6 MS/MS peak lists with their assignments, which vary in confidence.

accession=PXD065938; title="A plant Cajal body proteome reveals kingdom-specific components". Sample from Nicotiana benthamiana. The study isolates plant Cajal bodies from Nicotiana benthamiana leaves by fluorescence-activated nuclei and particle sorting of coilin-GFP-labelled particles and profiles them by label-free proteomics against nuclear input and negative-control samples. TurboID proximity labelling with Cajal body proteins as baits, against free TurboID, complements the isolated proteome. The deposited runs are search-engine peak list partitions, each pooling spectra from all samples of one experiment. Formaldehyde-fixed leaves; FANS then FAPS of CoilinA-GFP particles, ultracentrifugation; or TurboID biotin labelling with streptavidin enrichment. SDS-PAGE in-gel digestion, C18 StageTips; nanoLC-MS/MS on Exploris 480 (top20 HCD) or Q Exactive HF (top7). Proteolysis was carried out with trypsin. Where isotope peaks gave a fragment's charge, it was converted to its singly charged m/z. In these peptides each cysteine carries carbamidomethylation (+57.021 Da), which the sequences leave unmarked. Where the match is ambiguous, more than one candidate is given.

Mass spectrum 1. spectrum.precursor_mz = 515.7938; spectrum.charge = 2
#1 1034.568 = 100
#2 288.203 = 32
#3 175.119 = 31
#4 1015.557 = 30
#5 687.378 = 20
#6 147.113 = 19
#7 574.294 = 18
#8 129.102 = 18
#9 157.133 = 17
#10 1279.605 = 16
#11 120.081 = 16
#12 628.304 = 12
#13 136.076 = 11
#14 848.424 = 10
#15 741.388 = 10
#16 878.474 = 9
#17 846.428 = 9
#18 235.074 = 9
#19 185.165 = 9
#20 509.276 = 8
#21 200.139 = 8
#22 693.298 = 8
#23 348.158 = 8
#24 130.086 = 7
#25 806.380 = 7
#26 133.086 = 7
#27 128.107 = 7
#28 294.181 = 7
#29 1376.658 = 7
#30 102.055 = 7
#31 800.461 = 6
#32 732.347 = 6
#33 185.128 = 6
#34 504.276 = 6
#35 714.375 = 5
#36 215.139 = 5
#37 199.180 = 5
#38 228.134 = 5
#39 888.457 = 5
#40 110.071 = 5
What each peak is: nothing assigned
Sequence: no confident match

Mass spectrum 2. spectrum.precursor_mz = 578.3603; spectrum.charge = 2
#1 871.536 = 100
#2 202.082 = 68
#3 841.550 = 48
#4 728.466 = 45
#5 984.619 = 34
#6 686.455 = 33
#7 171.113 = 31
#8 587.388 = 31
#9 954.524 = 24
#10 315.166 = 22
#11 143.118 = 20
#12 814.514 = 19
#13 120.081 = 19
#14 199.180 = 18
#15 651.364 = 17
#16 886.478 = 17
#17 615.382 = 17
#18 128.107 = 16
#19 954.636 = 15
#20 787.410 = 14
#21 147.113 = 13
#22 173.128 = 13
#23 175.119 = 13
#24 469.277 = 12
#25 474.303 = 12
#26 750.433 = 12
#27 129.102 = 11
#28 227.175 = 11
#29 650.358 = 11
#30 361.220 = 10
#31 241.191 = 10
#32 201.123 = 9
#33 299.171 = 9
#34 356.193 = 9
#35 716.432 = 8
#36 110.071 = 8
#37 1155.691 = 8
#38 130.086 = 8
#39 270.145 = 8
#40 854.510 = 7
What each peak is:
147.113 y1 +K
615.382 y5
728.466 y6 +L
841.550 y7 +L
954.636 y8 +I
202.082 b2 +SN
315.166 b3 +I
129.102 y1-18
130.086 y1-17
356.193 int LNQ
469.277 int LLNQ
Sequence: SNILLNQILK
Estimated confidence: 90%
Alternatives: none in contention

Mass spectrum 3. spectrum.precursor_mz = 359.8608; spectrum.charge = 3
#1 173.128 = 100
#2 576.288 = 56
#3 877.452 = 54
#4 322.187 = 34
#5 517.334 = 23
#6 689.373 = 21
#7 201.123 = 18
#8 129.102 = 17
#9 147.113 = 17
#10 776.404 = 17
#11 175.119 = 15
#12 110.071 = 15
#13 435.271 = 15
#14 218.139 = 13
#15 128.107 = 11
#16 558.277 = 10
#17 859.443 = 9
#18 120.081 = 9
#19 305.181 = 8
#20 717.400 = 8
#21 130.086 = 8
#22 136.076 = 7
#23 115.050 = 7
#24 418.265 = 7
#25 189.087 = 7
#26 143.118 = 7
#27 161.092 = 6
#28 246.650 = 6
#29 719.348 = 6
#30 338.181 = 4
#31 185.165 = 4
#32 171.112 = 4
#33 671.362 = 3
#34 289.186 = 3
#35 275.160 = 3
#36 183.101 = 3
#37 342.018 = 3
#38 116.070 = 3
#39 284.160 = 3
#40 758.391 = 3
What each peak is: nothing assigned
Sequence: not identified

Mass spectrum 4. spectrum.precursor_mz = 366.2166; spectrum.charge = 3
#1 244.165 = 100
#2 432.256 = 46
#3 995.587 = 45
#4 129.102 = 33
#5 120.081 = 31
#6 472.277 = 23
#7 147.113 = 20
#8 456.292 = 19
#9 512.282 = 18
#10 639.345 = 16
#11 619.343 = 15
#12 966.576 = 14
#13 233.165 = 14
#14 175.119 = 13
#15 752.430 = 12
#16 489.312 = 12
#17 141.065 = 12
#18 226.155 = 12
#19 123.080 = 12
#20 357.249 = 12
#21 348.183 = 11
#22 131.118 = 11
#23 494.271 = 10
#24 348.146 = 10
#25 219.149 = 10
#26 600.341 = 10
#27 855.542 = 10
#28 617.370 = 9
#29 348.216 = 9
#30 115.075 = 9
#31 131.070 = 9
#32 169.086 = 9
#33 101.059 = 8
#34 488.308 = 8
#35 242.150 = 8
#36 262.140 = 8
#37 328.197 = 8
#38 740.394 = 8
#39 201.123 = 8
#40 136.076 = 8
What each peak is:
147.113 y1 +K
244.165 y2 +P
357.249 y3 +I
995.587 y10
201.123 b2 +TV
639.345 b7
740.394 b8 +T
129.102 y1-18
226.155 y2-18
Sequence: TVGNPAVTIPK
Estimated confidence: 90%
Alternatives: none in contention

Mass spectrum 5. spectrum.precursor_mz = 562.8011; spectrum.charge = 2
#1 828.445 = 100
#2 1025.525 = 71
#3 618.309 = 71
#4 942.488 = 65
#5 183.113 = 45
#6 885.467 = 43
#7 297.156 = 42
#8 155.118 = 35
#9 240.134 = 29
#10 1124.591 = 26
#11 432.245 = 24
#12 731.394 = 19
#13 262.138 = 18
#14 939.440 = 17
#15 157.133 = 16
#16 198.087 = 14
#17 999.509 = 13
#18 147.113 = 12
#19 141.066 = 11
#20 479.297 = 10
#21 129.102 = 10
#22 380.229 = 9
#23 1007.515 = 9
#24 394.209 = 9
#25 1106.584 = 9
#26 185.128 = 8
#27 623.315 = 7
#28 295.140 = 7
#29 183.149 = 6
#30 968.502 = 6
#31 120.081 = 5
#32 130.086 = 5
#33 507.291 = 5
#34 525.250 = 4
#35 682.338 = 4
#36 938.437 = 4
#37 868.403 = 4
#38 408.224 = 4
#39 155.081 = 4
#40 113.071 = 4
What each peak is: nothing assigned
Sequence: not identified

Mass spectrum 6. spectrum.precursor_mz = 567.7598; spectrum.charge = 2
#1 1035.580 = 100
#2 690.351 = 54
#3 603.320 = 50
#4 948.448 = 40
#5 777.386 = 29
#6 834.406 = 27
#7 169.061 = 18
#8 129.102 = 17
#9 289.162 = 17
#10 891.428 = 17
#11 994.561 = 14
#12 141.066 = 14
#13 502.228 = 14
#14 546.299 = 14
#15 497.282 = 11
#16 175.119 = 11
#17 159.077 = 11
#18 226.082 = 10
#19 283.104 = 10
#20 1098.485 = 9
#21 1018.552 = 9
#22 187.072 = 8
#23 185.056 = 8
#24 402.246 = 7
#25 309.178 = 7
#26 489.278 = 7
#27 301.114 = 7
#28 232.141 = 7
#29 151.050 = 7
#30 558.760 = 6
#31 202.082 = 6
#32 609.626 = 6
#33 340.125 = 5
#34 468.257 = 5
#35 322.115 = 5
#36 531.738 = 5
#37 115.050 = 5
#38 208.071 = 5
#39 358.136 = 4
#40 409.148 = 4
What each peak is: nothing assigned
Sequence: not identified